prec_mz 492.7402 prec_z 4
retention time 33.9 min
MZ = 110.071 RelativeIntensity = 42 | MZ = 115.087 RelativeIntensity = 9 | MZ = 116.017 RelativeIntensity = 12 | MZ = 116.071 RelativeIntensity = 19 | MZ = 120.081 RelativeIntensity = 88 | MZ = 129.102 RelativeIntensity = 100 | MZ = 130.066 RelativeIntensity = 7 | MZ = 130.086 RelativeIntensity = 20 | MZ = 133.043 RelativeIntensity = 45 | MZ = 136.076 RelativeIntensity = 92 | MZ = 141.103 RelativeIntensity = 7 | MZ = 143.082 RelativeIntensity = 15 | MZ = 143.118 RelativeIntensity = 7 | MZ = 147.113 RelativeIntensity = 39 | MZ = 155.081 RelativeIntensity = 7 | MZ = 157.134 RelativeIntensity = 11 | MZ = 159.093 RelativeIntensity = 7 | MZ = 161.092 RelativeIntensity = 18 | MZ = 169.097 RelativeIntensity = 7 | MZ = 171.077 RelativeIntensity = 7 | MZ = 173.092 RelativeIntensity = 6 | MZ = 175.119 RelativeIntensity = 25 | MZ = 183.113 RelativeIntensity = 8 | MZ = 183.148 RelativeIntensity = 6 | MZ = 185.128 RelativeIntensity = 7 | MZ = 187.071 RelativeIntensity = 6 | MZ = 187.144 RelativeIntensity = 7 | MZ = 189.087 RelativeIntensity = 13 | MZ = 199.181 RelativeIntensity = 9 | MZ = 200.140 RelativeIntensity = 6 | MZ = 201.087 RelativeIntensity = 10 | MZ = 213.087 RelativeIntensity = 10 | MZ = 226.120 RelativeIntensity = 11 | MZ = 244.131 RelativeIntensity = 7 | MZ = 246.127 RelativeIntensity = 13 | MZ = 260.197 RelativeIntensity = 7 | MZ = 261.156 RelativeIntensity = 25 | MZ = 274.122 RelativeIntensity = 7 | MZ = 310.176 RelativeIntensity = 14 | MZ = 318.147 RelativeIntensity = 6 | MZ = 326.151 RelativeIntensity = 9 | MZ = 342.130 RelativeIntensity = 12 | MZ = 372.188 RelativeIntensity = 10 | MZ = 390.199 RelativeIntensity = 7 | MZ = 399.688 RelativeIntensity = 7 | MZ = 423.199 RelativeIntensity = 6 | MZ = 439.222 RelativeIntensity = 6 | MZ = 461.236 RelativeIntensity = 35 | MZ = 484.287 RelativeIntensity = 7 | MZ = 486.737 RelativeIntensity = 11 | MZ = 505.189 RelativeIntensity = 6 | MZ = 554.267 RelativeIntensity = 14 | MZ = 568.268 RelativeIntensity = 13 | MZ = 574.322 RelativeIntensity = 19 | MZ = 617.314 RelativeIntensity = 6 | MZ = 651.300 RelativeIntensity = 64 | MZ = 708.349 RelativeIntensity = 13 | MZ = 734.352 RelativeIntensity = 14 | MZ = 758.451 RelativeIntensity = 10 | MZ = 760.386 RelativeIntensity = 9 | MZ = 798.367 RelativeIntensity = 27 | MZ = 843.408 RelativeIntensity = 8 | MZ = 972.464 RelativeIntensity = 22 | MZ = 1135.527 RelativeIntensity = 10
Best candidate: KVGKDDEAEYVC(+57.02)IAENK
Probability correct: 0.99
Modified residues: carbamidomethylation on C12
Elemental formula: C83H134N22O31S
Monoisotopic mass: 1966.9306 Da
Precursor error: +0.6 ppm
Explained intensity: 44%
Species: Oryctolagus cuniculus
Assigned peaks:
- y1-H2O, 129.102
- immonium Y, 136.076
- immonium C(cam), 133.043
- y1, 147.113
- y4, 461.236
- y2, 261.156
- b9, 972.464
- y1-NH3, 130.086
- y5, 574.322
- y9-H2O++, 554.267
- y6, 734.352
- b10++, 568.268
- b9++, 486.737
- b10, 1135.527
- y3-H2O, 372.188
- y2-NH3, 244.131
- y3, 390.199

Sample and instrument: Species sampled: Oryctolagus cuniculus. Experimental condition: material: brain-derived extracellular vesicles. Proteolytic enzyme: trypsin. These spectra were measured on Orbitrap Exploris 240.